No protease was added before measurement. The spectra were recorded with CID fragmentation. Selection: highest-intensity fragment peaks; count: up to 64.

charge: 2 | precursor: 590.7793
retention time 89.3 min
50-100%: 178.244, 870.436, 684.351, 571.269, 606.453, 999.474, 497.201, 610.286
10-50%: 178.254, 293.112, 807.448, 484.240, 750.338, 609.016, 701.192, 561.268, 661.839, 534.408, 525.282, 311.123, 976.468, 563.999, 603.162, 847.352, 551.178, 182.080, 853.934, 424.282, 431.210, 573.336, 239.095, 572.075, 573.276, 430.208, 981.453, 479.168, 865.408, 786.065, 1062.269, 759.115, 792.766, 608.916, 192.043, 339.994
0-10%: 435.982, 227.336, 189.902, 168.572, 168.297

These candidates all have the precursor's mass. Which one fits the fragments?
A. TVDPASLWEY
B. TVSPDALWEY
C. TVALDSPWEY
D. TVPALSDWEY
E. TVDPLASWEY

Best fit: A
Matched b and y ions stand at 10 for A, 8 for B, 6 for C, 6 for D and 7 for E.

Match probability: 0.99
Annotated peaks:
870.436  b8
684.351  b7
571.269  b6
999.474  b9
497.201  y3
610.286  y4
293.112  y2-H2O
484.240  b5
750.338  y6-H2O
311.123  y2
182.080  y1
981.453  b9-H2O
865.408  y7